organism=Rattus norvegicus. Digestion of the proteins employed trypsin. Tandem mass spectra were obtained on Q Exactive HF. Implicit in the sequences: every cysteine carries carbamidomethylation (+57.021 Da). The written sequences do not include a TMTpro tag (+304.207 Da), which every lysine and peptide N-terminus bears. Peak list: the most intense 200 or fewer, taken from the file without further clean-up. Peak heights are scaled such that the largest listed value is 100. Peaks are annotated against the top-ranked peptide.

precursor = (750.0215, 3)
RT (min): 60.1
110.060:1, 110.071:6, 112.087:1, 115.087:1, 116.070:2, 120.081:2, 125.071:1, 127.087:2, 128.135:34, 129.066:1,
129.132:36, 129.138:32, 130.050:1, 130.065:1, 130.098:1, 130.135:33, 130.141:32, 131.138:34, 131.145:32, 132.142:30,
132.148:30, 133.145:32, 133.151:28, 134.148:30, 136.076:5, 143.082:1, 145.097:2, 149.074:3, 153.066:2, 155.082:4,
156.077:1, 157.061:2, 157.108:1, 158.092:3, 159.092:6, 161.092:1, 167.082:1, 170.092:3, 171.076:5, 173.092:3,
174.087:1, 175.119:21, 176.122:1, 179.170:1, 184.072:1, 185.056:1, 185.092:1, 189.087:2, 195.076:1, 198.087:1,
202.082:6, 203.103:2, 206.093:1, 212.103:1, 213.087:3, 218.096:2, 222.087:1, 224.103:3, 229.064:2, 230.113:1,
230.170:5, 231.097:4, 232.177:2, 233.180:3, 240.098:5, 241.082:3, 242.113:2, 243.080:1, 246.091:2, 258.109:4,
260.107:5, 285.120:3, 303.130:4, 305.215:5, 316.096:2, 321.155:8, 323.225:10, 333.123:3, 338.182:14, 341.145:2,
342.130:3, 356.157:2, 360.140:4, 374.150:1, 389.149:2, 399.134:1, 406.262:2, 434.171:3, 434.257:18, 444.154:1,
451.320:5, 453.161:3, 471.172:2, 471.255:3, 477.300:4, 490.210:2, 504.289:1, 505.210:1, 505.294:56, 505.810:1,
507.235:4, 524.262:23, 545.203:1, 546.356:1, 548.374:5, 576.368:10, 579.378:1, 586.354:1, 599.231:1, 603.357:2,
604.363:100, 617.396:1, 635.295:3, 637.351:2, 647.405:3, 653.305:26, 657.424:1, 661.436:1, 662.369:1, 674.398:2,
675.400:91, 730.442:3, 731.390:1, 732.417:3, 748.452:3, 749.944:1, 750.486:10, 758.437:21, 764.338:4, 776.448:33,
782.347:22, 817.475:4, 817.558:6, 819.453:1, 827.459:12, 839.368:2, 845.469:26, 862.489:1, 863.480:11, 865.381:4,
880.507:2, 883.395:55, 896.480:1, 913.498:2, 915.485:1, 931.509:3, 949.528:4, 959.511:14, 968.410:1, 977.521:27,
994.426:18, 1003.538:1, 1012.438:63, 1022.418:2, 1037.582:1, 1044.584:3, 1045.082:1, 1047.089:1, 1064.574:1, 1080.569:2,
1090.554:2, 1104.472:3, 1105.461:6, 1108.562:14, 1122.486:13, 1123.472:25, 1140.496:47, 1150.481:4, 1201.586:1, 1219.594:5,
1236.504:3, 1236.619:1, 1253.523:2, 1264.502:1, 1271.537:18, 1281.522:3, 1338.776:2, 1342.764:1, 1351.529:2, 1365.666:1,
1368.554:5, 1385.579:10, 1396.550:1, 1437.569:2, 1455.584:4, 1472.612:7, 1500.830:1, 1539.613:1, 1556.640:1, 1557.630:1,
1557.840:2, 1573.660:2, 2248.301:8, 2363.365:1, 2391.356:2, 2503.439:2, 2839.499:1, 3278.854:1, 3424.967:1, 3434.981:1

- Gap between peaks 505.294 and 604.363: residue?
  The spacing of 99.069 matches valine (V), whose residue mass is 99.068.

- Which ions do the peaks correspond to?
  175.119 (y1); 338.182 (y2); 524.262 (y3); 653.305 (y4); 782.347 (y5); 883.395 (y6); 1012.438 (y7); 1140.496 (y8); 1271.537 (y9); 1385.579 (y10); 1472.612 (y11); 1573.660 (y12); 434.257 (b1); 505.294 (b2); 604.363 (b3); 675.400 (b4); 776.448 (b5); 863.480 (b6); 977.521 (b7); 1108.562 (b8); 1236.619 (b9); 1365.666 (b10); 157.108 (y1-H2O); 158.092 (y1-NH3); 321.155 (y2-NH3); 507.235 (y3-NH3); 635.295 (y4-H2O); 764.338 (y5-H2O); 865.381 (y6-H2O); 994.426 (y7-H2O); 1122.486 (y8-H2O); 1123.472 (y8-NH3); 1253.523 (y9-H2O); 1368.554 (y10-NH3); 1455.584 (y11-NH3); 1556.640 (y12-NH3); 586.354 (b3-H2O); 758.437 (b5-H2O); 845.469 (b6-H2O); 959.511 (b7-H2O); 1090.554 (b8-H2O); 1219.594 (b9-NH3); 406.262 (a1); 477.300 (a2); 576.368 (a3); 647.405 (a4); 748.452 (a5); 949.528 (a7); 1080.569 (a8); 145.097 (internal AT-CO); 155.082 (internal AT-H2O); 161.092 (internal TS-CO); 171.076 (internal TS-H2O); 173.092 (internal AT); 174.087 (internal SN-CO); 184.072 (internal SN-H2O); 189.087 (internal TS); 202.082 (internal SN); 203.103 (internal ET-CO); 213.087 (internal ET-H2O); 218.096 (internal NM-CO); 230.113 (internal QE-CO); 231.097 (internal ET); 240.098 (internal QE-H2O); 246.091 (internal NM); 258.109 (internal QE); 260.107 (internal MQ); 285.120 (internal TSN-H2O); 303.130 (internal TSN); 333.123 (internal SNM); 342.130 (internal ETE-H2O); 360.140 (internal ETE); 374.150 (internal NMQ); 389.149 (internal MQE); 434.171 (internal TSNM); 112.087 (imm. R-NH3); 136.076 (imm. Y); 159.092 (imm. W); 305.215 (tag ion); 128.135 (tag reporter); 129.132 (tag reporter); 129.138 (tag reporter); 130.135 (tag reporter); 130.141 (tag reporter); 131.138 (tag reporter); 131.145 (tag reporter); 132.142 (tag reporter); 132.148 (tag reporter); 133.145 (tag reporter); 133.151 (tag reporter); 134.148 (tag reporter); 176.122 (y1+i); 1557.630 (y12-NH3+i)

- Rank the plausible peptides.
  EAVATSNMQETEEWYR 99%

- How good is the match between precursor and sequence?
  The deviation from the calculated m/z of 750.0219 is -0.5 ppm.